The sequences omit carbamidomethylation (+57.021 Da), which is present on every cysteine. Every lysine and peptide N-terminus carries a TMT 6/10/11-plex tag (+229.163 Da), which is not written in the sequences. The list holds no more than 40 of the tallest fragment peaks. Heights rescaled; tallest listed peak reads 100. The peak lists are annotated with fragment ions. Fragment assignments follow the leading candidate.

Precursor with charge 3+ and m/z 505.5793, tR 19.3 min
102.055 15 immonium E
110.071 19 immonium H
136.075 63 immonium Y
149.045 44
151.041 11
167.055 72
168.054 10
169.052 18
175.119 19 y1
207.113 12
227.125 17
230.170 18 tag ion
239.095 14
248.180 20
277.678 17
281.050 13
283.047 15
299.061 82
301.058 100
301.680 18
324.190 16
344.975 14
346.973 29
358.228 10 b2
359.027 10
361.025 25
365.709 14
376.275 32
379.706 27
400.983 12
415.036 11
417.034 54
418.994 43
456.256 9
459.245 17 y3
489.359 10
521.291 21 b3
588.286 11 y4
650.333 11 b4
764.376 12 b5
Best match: AGYENYEFHR
Assignment confidence: confident, 99%
Mods: only the fixed ones | Molecular formula: C66[13C]4H96N17[15N]O20 | Calculated mass: 1513.7153 Da | Mass error: +0.5 ppm | Share of listed intensity explained: 22% | Cleavages seen: 7 of 9 | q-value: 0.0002 | Source protein: Isoleucine--tRNA ligase (ileS, A0A6P1ZMJ1) | Position in protein: 713-722 | Residues whose order the peaks leave open: A1-G2, F8-H9

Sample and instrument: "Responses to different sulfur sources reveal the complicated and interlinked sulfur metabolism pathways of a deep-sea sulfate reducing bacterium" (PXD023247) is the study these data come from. The biological material was derived from Oceanidesulfovibrio marinus. Sample conditions: run type: fraction series; strain: CS1; material: cells. Enzyme: trypsin. Fragmentation by HCD; spectra measured on Q Exactive Plus.